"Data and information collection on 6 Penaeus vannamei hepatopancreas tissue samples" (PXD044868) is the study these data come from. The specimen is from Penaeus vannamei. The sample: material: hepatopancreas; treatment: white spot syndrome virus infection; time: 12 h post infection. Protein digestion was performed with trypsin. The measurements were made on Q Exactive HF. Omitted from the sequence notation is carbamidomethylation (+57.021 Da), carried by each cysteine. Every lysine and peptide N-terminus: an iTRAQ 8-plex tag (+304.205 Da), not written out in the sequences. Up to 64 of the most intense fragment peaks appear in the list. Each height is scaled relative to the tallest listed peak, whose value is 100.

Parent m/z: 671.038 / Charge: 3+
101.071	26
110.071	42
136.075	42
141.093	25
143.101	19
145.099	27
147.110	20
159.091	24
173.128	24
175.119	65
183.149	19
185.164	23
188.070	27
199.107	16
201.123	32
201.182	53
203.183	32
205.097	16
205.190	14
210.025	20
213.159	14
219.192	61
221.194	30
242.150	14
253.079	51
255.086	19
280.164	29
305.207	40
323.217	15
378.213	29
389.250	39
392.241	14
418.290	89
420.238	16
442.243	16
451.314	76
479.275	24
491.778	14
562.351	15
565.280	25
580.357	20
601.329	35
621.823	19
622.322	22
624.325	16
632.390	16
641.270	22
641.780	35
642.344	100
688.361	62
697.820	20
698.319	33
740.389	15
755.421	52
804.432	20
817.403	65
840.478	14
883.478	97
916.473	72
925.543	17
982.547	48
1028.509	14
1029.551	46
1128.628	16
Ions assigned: 642.344 is b3, 883.478 is b5, 916.473 is y8, 817.403 is y7, 175.119 is y1, 688.361 is y6, 755.421 is b4, 982.547 is b6, 1029.551 is y9, 136.075 is immonium Y, 389.250 is y3, 601.329 is y5, 101.071 is immonium Q, 479.275 is b2, 1128.628 is y10, 624.325 is b3-H2O, 392.241 is b1
Call: SSYIQVIVESPDTIR
Conf.: 99%
Next best: none close
Mods: only the fixed ones
Chemical formula: C82[13C]7H147N22[15N]O29
Theoretical neutral mass: 2010.0940 Da
Intensity explained: 40%
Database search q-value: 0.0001
Protein: Uncharacterized protein (C7M84_005720, A0A3R7SUJ4)
Position in protein: 212-226
Precursor neutral mass: 2010.092 Da
Peptide ends: one end was not made by the enzyme
Order not shown by the fragments: P11-D12, T13-I14